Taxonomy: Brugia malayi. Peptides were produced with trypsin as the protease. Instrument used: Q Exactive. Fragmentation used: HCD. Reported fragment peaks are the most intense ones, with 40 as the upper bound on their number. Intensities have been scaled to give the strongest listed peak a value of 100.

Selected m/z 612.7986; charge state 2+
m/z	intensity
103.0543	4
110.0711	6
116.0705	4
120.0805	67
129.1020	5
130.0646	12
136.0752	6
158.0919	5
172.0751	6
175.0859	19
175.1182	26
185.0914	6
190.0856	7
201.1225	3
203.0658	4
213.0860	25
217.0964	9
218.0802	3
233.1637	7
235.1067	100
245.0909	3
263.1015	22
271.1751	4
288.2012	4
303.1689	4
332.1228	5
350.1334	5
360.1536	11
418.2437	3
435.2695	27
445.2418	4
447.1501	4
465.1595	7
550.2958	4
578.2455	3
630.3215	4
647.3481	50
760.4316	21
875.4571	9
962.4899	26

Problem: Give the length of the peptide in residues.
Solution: It contains 10 residues.

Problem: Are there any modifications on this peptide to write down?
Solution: None.

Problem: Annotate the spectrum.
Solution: 120.0805 imm(F); 158.0919 y1-NH3; 175.1182 y1; 185.0914 int(PD-CO); 203.0658 int(SD); 213.0860 int(PD); 235.1067 a2; 245.0909 b2-H2O; 263.1015 b2; 271.1751 y2-NH3; 288.2012 y2; 332.1228 b3-H2O; 350.1334 b3; 360.1536 int(PDF); 418.2437 y3-NH3; 435.2695 y3; 447.1501 b4-H2O; 465.1595 b4; 550.2958 y4; 578.2455 b5; 630.3215 y5-NH3; 647.3481 y5; 760.4316 y6; 875.4571 y7; 962.4899 y8

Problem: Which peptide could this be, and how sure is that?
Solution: DFSDLPDFIR
Conf.: confident

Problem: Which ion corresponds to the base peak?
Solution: The m/z 235.1067 peak is a2, meaning the first 2 residues (DF), charge 1+, minus CO.

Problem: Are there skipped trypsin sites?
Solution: No missed sites.

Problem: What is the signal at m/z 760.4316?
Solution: What appears at m/z 760.4316 is y6, namely the last 6 residues (LPDFIR), charge 1+.

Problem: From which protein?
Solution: Lon protease homolog, mitochondrial (Bma-lonp-1, A0A0K0IZJ4), residues 936 to 945.